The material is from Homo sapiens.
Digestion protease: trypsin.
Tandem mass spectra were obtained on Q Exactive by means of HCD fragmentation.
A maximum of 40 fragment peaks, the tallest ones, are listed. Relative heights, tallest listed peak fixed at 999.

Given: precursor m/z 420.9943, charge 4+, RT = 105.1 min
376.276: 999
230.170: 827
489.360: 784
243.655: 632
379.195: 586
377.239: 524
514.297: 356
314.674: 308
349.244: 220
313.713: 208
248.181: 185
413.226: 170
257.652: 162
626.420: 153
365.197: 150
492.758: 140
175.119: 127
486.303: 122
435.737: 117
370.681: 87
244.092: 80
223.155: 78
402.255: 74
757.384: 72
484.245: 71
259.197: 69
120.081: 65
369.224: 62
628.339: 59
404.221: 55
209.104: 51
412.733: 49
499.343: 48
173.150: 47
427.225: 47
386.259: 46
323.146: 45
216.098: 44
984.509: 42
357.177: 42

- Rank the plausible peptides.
  [+229.1629]-FHNELNAHIK[+229.1629] (confidence 99%)

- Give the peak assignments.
  y1 = 376.276; y2 = 489.360; y3 = 626.420; y3++ = 313.713; b1 = 377.239; b2 = 514.297; b2++ = 257.652; b3 = 628.339; b3++ = 314.674; b4 = 757.384; b4++ = 379.195; b5++ = 435.737; b6 = 984.509; b6++ = 492.758; b4-NH3++ = 370.681; b5-NH3++ = 427.225; b6-NH3++ = 484.245; a1 = 349.244; a2 = 486.303; AH internal = 209.104; NE-CO internal = 216.098; NE internal = 244.092; NAH internal = 323.146; NEL internal = 357.177; F immonium = 120.081; whole tag = 230.170